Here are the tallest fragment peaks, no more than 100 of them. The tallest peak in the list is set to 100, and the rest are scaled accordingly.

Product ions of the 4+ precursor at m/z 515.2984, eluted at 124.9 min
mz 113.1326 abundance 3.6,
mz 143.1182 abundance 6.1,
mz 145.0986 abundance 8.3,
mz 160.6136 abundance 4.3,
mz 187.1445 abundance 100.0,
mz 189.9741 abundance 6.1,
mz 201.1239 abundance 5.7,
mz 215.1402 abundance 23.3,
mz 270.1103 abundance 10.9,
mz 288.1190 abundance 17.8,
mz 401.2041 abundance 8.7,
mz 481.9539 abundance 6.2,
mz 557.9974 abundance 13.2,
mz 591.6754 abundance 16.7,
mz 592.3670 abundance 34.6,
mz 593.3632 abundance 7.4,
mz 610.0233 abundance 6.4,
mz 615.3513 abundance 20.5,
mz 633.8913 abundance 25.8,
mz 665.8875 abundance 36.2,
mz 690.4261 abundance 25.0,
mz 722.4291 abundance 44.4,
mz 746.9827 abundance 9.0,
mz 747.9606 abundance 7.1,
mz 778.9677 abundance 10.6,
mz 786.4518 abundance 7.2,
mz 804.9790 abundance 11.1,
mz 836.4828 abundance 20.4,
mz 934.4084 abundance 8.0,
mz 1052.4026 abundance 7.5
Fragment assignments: 786.4518 is y6, 592.3670 is y10++, 665.8875 is y11++ +M[+15.9949], 722.4291 is y12++ +L, 481.9539 is y12+++, 778.9677 is y13++ +I, 836.4828 is y14++ +D, 557.9974 is y14+++, 591.6754 is y15+++ +T, 615.3513 is y16+++ +A, 215.1402 is b2 +TL, 690.4261 is y12-CH4SO++, 187.1445 is a2, 270.1103 is ATD-H2O internal, 288.1190 is ATD internal, 401.2041 is LATD internal
Putative peptide: TLATDILM[+15.9949]GVLKEVVRQR
How sure: strong
Calculated mass: 2057.1667 Da
Error: -1.1 ppm
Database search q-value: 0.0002
Protein's organism: Homo sapiens
Residues whose order the peaks leave open: T1-L2, G9-K12, E13-R18

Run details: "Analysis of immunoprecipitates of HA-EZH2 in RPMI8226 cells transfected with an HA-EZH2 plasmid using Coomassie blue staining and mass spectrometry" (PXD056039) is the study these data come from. In terms of species, the sample is from Homo sapiens. Experimental condition: strain: RPMI8226; material: myeloma cell line immunoprecipitate; genotype: transfected with HA-EZH2 plasmid; treatment: anti-HA immunoprecipitation (bait HA-EZH2); extract: anti-HA immunoprecipitate, SDS-PAGE gel band, trypsin digest. Proteins were proteolysed with trypsin. The spectra come from LTQ Orbitrap, and fragmentation was by HCD.